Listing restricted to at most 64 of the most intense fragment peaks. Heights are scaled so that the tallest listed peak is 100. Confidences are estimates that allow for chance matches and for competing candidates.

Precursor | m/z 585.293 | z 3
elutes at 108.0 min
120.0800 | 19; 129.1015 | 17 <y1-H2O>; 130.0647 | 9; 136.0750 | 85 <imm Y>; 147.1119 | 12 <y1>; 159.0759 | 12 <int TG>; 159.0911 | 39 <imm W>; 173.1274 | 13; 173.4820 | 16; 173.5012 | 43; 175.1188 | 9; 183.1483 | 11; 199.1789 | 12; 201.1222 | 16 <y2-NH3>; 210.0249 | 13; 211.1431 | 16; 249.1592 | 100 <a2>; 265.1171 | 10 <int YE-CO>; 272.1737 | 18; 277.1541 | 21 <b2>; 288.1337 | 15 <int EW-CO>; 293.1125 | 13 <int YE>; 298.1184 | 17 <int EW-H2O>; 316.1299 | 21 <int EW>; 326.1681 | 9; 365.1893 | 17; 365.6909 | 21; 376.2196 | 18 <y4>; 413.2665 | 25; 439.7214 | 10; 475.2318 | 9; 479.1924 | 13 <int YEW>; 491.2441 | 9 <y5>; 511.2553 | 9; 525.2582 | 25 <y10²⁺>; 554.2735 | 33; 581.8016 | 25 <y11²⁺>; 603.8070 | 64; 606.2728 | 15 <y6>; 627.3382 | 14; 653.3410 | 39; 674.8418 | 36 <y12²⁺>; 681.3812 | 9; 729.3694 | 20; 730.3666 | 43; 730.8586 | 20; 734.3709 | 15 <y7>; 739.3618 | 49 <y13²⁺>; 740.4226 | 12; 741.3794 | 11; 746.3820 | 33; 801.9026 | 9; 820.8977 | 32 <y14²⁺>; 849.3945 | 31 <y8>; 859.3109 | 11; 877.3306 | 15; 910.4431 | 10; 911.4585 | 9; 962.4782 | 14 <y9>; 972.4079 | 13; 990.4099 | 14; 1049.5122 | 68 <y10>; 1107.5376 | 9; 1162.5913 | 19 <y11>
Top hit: LYEWISIDKDDTGAK
Est. probability: 99%
Other contenders: n/a
Modifications: none
Molecular formula: C79H120N18O27
Calculated monoisotopic mass: 1752.8570 Da
Bond coverage: 12 of 14
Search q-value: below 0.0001
From protein: Phosphatidylinositol 3,4,5-trisphosphate 5-phosphatase 2 (Inppl1, Q6P549)
Protein's organism: Mus musculus
Neutral mass: 1752.857 Da

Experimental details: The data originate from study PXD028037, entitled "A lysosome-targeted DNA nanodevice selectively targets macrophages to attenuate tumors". Species: Mus musculus. Protease for the digest: trypsin. Instrument = Orbitrap Fusion Lumos; fragmentation = HCD.